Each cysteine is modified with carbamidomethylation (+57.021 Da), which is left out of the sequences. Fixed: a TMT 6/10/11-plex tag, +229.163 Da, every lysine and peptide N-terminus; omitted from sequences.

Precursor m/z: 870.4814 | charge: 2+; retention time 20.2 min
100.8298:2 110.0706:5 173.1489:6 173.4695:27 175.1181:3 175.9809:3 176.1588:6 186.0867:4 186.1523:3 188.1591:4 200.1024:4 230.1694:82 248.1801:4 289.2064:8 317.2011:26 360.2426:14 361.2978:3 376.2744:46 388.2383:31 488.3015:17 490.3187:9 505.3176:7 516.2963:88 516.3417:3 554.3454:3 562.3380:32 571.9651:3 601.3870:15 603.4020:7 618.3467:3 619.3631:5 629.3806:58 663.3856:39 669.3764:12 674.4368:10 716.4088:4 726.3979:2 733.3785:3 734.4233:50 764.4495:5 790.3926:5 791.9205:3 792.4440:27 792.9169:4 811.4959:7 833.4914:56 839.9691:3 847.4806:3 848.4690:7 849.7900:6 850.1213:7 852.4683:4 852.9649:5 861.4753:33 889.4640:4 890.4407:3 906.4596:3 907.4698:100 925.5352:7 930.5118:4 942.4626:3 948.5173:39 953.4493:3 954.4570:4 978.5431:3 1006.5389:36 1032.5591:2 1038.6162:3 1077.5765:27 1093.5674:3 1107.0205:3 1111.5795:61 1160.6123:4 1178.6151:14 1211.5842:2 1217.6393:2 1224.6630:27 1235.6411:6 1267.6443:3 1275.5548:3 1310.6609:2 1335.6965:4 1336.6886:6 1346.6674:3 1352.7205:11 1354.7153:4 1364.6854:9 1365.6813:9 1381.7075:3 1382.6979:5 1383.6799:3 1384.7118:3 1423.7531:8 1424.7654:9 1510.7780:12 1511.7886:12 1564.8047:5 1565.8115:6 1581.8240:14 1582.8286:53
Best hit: SAQIYDVATGEK
Assignment confidence: confident, 99%
Mods: only the fixed ones
Explained intensity: 75%
Cleavages seen: 11 of 11
Species: Chaetomium thermophilum
Neutral mass: 1738.948 Da
Peaks accounted for: 376.2744 is y1, 505.3176 is y2, 562.3380 is y3, 663.3856 is y4, 734.4233 is y5, 833.4914 is y6, 948.5173 is y7, 1111.5795 is y8, 1224.6630 is y9, 1352.7205 is y10, 1423.7531 is y11, 317.2011 is b1, 388.2383 is b2, 516.2963 is b3, 629.3806 is b4, 792.4440 is b5, 907.4698 is b6, 1006.5389 is b7, 1077.5765 is b8, 1178.6151 is b9, 1235.6411 is b10, 1364.6854 is b11, 716.4088 is y5-H2O, 930.5118 is y7-H2O, 1093.5674 is y8-H2O, 1335.6965 is y10-NH3, 889.4640 is b6-H2O, 890.4407 is b6-NH3, 1160.6123 is b9-H2O, 1217.6393 is b10-H2O, 1346.6674 is b11-H2O, 289.2064 is a1, 360.2426 is a2, 488.3015 is a3, 601.3870 is a4, 764.4495 is a5, 978.5431 is a7, 1336.6886 is a11, 861.4753 is precursor-H2O²⁺, 200.1024 is int(AQ), 230.1694 is whole tag, 1365.6813 is b11 M+1, 1424.7654 is y11 M+1

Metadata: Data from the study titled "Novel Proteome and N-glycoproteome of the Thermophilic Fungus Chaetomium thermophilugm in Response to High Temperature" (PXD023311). The origin of the sample is Thermochaetoides thermophila. The sample: strain: CGMCC 3.17990; material: mycelium; medium: CCM medium; time: 3 days growth; temperature: 30, 50 and 55 °C mixed in one TMT set; fraction: 14. Proteolysis was carried out with trypsin. The instrument in this experiment was Q Exactive Plus; ions were fragmented by HCD.